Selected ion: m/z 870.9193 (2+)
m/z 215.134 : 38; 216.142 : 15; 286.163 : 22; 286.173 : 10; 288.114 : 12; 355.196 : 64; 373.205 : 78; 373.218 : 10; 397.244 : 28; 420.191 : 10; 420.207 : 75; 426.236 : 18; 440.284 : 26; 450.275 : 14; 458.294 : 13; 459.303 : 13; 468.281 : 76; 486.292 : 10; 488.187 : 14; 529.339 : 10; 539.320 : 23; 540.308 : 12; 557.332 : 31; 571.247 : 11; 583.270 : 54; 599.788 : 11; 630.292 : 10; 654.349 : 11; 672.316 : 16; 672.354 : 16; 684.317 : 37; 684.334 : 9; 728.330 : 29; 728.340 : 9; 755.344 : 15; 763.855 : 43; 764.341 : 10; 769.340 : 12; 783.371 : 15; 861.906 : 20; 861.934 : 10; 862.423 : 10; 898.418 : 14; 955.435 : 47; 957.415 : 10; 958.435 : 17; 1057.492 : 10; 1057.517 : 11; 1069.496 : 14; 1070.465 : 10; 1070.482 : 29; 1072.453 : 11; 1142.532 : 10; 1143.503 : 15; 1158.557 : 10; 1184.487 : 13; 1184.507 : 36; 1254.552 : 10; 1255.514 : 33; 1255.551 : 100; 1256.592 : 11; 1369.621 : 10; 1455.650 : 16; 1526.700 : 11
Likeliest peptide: TLASIADNGDVTYN[Deamidated]GTK
ID confidence: 0.90
Lower-ranked matches: none found
Modified residues: deamidation on N14
Molecular formula: C73H117N19O30
Calculated mass: 1739.8214 Da
Precursor error: +1.5 ppm
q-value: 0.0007
Species: Candidatus Lokiarchaeum
Fragment ions: b3 = 286.173; b4-H2O = 355.196; b4 = 373.205; y4 = 420.207; a5 = 458.294; b5-H2O = 468.281; b5 = 486.292; b6-H2O = 539.320; b6 = 557.332; y5 = 583.270; b7-H2O = 654.349; b7 = 672.354; y6 = 684.317; y14^2 = 728.330; y15-NH3^2 = 755.344; y15^2 = 763.855; p-H2O^2 = 861.906; y8 = 898.418; y9 = 955.435; b10 = 958.435; b11 = 1057.517; y10 = 1069.496; b12 = 1158.557; y11 = 1184.507; y12 = 1255.551; y14 = 1455.650; y15 = 1526.700

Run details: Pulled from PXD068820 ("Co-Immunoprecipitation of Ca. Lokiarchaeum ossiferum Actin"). Sampled organism(s): Candidatus Lokiarchaeum ossiferum. Conditions of this sample: material: formaldehyde-crosslinked cell lysate; treatment: anti-Lokiactin antibody pull-down; extract: immunoprecipitation, on-bead digest. The protein sample was treated with trypsin for digestion. The peptides were measured on timsTOF HT.